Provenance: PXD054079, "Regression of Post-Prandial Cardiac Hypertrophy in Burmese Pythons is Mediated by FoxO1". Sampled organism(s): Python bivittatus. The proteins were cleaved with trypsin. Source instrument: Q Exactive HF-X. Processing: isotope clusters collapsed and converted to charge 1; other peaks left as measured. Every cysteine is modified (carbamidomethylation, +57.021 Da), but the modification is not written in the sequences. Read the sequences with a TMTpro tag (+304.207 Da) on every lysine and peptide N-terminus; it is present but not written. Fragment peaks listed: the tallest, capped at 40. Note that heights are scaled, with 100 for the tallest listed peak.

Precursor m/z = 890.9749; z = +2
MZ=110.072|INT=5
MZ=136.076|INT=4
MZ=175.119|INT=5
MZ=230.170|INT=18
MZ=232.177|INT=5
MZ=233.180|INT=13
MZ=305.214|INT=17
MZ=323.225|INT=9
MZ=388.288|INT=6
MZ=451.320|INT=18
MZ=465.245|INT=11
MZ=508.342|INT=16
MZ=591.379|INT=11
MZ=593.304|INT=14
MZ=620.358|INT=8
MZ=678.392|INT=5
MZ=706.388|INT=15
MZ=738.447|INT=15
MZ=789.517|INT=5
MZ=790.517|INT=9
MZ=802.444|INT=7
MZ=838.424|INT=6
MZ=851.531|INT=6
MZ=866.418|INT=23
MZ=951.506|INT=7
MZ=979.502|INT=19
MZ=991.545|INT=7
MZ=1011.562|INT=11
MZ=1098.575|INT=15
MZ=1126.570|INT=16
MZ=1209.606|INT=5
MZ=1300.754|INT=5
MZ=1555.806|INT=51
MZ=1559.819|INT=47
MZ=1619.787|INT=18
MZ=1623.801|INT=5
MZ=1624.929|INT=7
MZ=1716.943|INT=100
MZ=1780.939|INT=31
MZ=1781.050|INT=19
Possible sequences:
- CQLCIFM[+15.9949]GK (99%)
Elemental formula: C65[13C]14H131N15[15N]4O20S3
Matched intensity: 44%
Precursor neutral mass: 1779.935 Da
Order taken from the database: none
Peaks accounted for: 305.21 whole tag | 451.32 y1 | 465.25 b1 | 508.34 y2 | 591.38 y3-64 | 593.30 b2 | 678.39 a3 | 706.39 b3 | 738.45 y4-64 | 802.44 y4 | 838.42 a4 | 851.53 y5-64 | 866.42 b4 | 951.51 a5 | 979.50 b5 | 1011.56 y6-64 | 1098.58 a6 | 1126.57 b6 | 1209.61 b7-64 | 1780.94 parent